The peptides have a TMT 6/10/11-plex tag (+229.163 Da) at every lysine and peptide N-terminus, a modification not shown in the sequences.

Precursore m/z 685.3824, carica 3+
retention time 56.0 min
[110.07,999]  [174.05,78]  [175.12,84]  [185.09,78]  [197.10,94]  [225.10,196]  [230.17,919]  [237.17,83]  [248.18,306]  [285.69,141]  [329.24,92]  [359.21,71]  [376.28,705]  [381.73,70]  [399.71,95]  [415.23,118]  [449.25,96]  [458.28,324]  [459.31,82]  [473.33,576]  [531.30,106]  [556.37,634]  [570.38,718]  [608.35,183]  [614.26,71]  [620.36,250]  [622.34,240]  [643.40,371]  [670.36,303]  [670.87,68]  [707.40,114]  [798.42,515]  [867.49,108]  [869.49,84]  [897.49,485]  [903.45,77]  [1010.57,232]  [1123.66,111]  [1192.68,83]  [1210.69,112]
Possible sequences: {"VEPDQVILSHSPM[Oxidation]K": 0.95}
Modifications: oxidation on M13; Molecular formula: C85[13C]8H154N20[15N]2O27S; Calculated monoisotopic mass: 2053.1284 Da; Intensity explained: 68%; Backbone bonds with an ion: 11 of 13; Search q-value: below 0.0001; Protein: Haloacid dehalogenase-like hydrolase domain-containing 5 (HDHD5, A0A5F5PVW1); Protein positions: 129-142
Matched peaks:
* 110.07 = imm. H
* 185.09 = internal SP
* 197.10 = internal SH-CO
* 225.10 = internal SH
* 230.17 = intact tag
* 329.24 = b1
* 376.28 = y1
* 458.28 = b2
* 459.31 = y2-CH4SO
* 556.37 = y3-CH4SO
* 620.36 = y3
* 643.40 = y4-CH4SO
* 670.36 = b4
* 707.40 = y4
* 798.42 = b5
* 867.49 = y6-CH4SO
* 869.49 = a6
* 897.49 = b6
* 1010.57 = b7
* 1123.66 = b8
* 1192.68 = b9-H2O
* 1210.69 = b9

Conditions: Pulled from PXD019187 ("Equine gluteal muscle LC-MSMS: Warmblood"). Species of origin: Equus caballus. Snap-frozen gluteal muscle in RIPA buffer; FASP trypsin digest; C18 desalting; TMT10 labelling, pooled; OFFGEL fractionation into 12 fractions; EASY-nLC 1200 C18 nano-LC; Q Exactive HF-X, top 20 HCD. The sample: strain: Warmblood; material: gluteus medius muscle; mixed groups: myofibrillar myopathy and control horses in one TMT10 set; extract: RIPA buffer protein extract, tryptic peptides. Proteolytic enzyme: trypsin.